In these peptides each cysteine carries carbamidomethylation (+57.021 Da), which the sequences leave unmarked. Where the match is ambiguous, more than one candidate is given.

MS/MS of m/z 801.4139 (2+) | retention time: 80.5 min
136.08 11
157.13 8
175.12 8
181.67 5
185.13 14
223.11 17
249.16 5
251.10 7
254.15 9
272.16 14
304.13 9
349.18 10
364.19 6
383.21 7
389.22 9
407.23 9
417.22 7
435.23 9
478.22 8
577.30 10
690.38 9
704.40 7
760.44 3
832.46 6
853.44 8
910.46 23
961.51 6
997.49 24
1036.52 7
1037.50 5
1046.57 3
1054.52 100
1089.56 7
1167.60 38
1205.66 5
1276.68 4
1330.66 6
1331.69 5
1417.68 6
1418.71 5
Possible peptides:
  LASYLGSGYIVESSR	0.99
Mods: none; Precursor mass error: +2.2 ppm; Intensity explained: 81%; Protein: DNA topoisomerase 1 (topA, P9WG49); Location: 32-46; Observed mass: 1600.813 Da; Order not shown by the fragments: L1-A2
Fragment ions:
- 136.08: imm Y
- 157.13: a2
- 175.12: y1
- 185.13: b2
- 223.11: int. SY-CO
- 251.10: int. SY
- 254.15: b3-H2O
- 272.16: b3
- 349.18: y3
- 364.19: int. SYL
- 407.23: a4
- 417.22: b4-H2O
- 435.23: b4
- 478.22: y4
- 577.30: y5
- 690.38: y6
- 853.44: y7
- 910.46: y8
- 997.49: y9
- 1036.52: y10-H2O
- 1037.50: y10-NH3
- 1054.52: y10
- 1167.60: y11
- 1330.66: y12
- 1417.68: y13

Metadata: organism=Mycobacterium tuberculosis H37Rv. Proteins were digested with trypsin. Data acquired on Orbitrap Eclipse.